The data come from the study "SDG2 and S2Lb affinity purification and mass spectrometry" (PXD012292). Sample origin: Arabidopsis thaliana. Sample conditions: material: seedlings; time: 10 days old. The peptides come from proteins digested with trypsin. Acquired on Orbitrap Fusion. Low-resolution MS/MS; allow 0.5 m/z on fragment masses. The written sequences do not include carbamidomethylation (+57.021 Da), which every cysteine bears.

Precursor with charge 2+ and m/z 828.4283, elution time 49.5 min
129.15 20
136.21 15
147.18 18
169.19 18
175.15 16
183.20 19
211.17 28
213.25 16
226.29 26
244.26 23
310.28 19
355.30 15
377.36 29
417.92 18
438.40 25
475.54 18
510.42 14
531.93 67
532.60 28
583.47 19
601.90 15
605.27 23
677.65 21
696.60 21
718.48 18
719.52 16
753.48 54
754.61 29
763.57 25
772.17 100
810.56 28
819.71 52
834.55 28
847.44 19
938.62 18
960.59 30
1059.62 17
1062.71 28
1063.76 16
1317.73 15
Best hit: IPQEEVLEINETNK, probability 99%
Formula: C71H118N18O27
Backbone bonds with an ion: 9 of 13
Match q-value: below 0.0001
Measured neutral mass: 1654.842 Da
Order not shown by the fragments: N10-N13
Marked peaks:
- 129.15: y1-H2O
- 147.18: y1
- 183.20: a2
- 211.17: b2
- 605.27: y5
- 718.48: y6
- 772.17: y13^2
- 819.71: p-H2O^2
- 847.44: y7
- 938.62: b8
- 960.59: y8
- 1059.62: y9
- 1317.73: y11